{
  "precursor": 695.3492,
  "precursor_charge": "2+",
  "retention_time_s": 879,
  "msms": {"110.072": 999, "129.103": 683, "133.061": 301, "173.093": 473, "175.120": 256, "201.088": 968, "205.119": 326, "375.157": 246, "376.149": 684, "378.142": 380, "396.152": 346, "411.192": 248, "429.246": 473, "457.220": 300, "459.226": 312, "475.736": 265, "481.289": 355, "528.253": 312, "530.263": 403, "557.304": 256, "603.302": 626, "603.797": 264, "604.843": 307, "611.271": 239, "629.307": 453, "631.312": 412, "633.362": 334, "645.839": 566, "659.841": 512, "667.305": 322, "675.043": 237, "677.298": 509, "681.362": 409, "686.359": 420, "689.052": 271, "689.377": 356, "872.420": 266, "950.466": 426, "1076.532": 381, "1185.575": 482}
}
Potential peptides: {"EALDEAQKTGAAVS": "80%"}
Annotation: 173.093: a2, 201.088: b2, 205.119: y2, 411.192: b4-H2O, 429.246: int. AQKT, 530.263: y11-NH3++, 611.271: b6-H2O, 633.362: y7, 686.359: prec-H2O++, 1076.532: y11, 1185.575: b12

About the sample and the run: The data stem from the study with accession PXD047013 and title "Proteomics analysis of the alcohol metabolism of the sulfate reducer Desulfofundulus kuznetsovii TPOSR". Organism: Desulfofundulus sp. TPOSR. Protein cleavage by trypsin. Instrument: Orbitrap Exploris 480, HCD.